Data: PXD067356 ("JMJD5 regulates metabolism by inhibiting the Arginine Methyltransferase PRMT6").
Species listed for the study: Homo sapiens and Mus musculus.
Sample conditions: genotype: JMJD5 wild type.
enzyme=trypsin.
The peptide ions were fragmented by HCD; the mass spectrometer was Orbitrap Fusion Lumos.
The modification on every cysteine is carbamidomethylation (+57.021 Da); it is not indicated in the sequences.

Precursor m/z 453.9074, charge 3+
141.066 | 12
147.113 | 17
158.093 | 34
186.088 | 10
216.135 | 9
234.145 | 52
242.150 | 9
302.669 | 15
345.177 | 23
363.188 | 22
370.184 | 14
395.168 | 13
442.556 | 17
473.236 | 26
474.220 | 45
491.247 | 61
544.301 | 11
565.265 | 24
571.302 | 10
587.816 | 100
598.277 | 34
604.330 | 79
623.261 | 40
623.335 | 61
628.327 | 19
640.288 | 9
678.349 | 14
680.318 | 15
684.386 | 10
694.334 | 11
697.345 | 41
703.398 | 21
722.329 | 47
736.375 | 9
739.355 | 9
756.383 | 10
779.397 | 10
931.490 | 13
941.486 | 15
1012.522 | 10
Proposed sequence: NASRPMVIQESK
Estimated confidence: almost certain
Chemical formula: C56H98N18O19S
Precursor mass error: +2.0 ppm
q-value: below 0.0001
From protein: Claspin (CLSPN, Q9HAW4)
Position in protein: 1221-1232
Organism: Homo sapiens
Neutral mass: 1358.700 Da
Marked peaks:
147.113	y1
158.093	a2
186.088	b2
216.135	y2-H2O
234.145	y2
242.150	internal IQ
302.669	y5++
345.177	y3-H2O
363.188	y3
370.184	b7-NH3++
473.236	y4-H2O
474.220	y4-NH3
491.247	y4
544.301	y9++
587.816	y10++
604.330	y5
623.335	y11++
640.288	b6-NH3
703.398	y6
739.355	b7-NH3
756.383	b7
931.490	y8